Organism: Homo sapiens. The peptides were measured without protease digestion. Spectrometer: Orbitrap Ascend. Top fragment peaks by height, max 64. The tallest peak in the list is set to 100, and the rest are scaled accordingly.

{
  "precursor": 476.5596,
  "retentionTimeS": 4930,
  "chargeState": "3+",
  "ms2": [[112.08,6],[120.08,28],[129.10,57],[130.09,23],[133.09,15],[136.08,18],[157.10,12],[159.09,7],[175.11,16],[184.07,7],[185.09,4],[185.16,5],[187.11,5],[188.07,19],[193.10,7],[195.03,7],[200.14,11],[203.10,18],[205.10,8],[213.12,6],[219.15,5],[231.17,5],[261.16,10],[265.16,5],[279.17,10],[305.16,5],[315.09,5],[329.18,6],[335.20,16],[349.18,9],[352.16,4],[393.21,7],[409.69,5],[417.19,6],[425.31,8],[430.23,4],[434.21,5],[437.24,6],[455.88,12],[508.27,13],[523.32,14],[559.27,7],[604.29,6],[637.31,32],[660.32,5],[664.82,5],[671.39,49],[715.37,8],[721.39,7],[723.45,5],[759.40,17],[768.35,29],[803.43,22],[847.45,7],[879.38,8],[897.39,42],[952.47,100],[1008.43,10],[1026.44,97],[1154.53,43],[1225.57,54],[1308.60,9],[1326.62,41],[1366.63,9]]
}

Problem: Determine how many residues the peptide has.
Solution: Peptide length = 11 residues.

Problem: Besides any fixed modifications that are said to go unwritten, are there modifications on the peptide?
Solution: Negative.

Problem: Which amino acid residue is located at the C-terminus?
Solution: Tryptophan [W].

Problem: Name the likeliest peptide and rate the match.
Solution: {"TTAKEEMERFW": "99%"}

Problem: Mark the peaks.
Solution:
| m/z | ion |
|---|---|
| 205.10 | y1+ |
| 352.16 | y2+ |
| 508.27 | y3+ |
| 637.31 | y4+ |
| 768.35 | y5+ |
| 897.39 | y6+ |
| 1026.44 | y7+ |
| 1154.53 | y8+ |
| 1225.57 | y9+ |
| 1326.62 | y10+ |
| 203.10 | b2+ |
| 660.32 | b6+ |
| 879.38 | y6-H2O+ |
| 1008.43 | y7-H2O+ |
| 604.29 | y9-H2O++ |
| 1308.60 | y10-H2O+ |
| 185.09 | b2-H2O+ |
| 175.11 | a2+ |
| 200.14 | int. AK |
| 329.18 | int. AKE |
| 430.23 | int. TAKE |
| 120.08 | immonium F |
| 159.09 | immonium W |

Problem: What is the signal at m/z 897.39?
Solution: At m/z 897.39 the ion is y6+, which denotes the last 6 residues (EMERFW), charge 1+.

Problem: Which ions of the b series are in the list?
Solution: b2 and b6.

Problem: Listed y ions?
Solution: y1, y2, y3, y4, y5, y6, y7, y8, y9 and y10.